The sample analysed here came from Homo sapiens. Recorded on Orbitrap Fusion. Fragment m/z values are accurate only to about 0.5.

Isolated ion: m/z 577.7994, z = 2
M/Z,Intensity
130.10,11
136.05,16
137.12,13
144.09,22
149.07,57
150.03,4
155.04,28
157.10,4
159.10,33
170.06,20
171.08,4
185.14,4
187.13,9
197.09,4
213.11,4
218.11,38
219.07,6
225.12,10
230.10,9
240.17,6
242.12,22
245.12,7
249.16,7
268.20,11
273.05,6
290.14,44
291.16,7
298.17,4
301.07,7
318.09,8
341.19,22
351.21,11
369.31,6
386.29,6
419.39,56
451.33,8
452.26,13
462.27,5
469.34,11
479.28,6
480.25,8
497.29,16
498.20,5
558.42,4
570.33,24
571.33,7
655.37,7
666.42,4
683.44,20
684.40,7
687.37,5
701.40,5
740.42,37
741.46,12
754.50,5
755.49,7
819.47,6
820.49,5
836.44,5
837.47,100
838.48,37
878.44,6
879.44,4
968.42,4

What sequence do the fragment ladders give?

The precursor appears at m/z 577.7994 with charge 2+; its neutral mass is 1153.584 Da.

y fragments, read from the C-terminus, starting with one water and one proton (19.018):
y? 155.04: +136.02 = an unread stretch
y? 341.19: +186.15 = W
y? 469.34: +128.15 = K/Q
y? 570.33: +100.99 = T
y? 683.44: +113.11 = L/I
y? 740.42: +56.98 = G
y? 837.47: +97.05 = P
y? 968.42: +130.95 = M
Whole peptide (MH+) minus the last y ion: 186.17 = W

Sequence with mass gaps: WMPGLT(K/Q)W{136.02}. L is written for L/I.

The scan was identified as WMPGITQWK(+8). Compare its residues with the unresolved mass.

136.02: K(+8), 136.109 by calculation
Calculated mass 1153.583 Da; observed 1153.584 Da.

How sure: 99%
Fragment annotation: {"y1": 155.04, "a2": 290.14, "b2": 318.09, "y2": 341.19, "y7++": 419.39, "y3-H2O": 451.33, "y3-NH3": 452.26, "y3": 469.34, "y4": 570.33, "y4 isotope": 571.33, "y5-NH3": 666.42, "y5": 683.44, "y5 isotope": 684.40, "y6": 740.42, "y6 isotope": 741.46, "y7-H2O": 819.47, "y7": 837.47, "y7 isotope": 838.48, "y8": 968.42}